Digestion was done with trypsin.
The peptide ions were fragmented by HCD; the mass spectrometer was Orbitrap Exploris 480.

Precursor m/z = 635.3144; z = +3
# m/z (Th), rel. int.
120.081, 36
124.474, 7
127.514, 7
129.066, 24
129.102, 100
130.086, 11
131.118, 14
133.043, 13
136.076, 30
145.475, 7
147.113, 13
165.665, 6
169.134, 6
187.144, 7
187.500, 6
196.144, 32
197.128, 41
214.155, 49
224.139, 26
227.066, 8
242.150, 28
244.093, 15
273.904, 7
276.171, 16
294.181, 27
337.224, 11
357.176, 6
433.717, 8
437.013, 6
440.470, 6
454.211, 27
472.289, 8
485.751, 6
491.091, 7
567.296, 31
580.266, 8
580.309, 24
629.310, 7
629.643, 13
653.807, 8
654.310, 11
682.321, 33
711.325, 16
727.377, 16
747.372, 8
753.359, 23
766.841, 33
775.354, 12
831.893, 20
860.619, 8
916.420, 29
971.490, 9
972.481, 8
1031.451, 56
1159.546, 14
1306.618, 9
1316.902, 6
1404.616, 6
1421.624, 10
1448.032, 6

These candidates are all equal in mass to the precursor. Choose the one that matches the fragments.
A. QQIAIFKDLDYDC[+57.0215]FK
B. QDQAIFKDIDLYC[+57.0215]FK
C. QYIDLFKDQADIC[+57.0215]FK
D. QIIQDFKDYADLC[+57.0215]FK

Option D: QIIQDFKDYADLC[+57.0215]FK. For the b and y ions, the match counts are 3 for A, 4 for B, 6 for C and 16 for D.

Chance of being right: 0.99
Marked peaks: 120.08 imm(F); 129.10 y1-H2O+; 130.09 y1-NH3+; 133.04 imm(C(cam)); 136.08 imm(Y); 147.11 y1+; 214.16 a2+; 224.14 b2-H2O+; 242.15 b2+; 244.09 internal QD; 276.17 y2-H2O+; 294.18 y2+; 337.22 b3-H2O+; 357.18 internal IQD; 454.21 y3+; 485.75 b8-H2O++; 567.30 y4+; 580.31 b5-H2O+; 629.31 precursor-H2O+++; 629.64 precursor-NH3+++; 653.81 y10++; 654.31 y10++ isotope; 682.32 y5+; 711.33 y11++; 727.38 b6-H2O+; 753.36 y6+; 766.84 y12-NH3++; 775.35 y12++; 831.89 y13++; 916.42 y7+; 971.49 b8-NH3+; 1031.45 y8+; 1159.55 y9+; 1306.62 y10+; 1404.62 y11-NH3+; 1421.62 y11+